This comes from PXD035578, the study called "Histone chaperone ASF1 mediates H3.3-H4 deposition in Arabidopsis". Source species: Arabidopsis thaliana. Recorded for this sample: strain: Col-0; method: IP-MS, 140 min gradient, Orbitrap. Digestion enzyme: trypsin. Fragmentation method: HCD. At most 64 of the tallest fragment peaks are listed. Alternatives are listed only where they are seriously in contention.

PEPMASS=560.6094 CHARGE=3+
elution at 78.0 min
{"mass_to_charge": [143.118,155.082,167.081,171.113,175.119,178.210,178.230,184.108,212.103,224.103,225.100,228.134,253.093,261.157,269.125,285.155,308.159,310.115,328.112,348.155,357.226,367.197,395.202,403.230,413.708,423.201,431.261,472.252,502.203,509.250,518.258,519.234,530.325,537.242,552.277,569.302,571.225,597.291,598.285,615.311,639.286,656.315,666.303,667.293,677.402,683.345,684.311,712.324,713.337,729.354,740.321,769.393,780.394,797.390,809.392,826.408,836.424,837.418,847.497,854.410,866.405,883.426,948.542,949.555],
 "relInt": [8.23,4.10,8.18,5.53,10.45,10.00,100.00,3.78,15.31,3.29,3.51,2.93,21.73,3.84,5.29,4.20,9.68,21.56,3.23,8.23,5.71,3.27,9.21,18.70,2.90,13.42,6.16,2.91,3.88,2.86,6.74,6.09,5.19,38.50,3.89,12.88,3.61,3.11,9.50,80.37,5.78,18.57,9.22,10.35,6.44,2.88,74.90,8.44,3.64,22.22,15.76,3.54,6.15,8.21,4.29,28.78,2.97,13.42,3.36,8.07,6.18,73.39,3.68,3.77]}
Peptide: DHGINFIGPNPDS(fo)IR
Confidence in the match: fairly high
Backbone bonds with an ion: 12 of 14; Precursor neutral mass: 1678.806 Da; Residues the ladder does not order: D1-H2, S13-I14
Marked peaks: 175.119 -> y1 | 403.230 -> y3 | 518.258 -> y4 | 615.311 -> y5 | 308.159 -> y5^2+ | 729.354 -> y6 | 826.408 -> y7 | 413.708 -> y7^2+ | 883.426 -> y8 | 253.093 -> b2 | 310.115 -> b3 | 423.201 -> b4 | 212.103 -> b4^2+ | 537.242 -> b5 | 269.125 -> b5^2+ | 684.311 -> b6 | 797.390 -> b7 | 854.410 -> b8 | 598.285 -> y5-NH3 | 712.324 -> y6-NH3 | 866.405 -> y8-NH3 | 519.234 -> b5-H2O | 666.303 -> b6-H2O | 225.100 -> a2 | 395.202 -> a4 | 509.250 -> a5 | 656.315 -> a6 | 143.118 -> int GI-CO | 155.082 -> int GP | 171.113 -> int GI | 228.134 -> int IN | 285.155 -> int GIN | 328.112 -> int PDS(fo)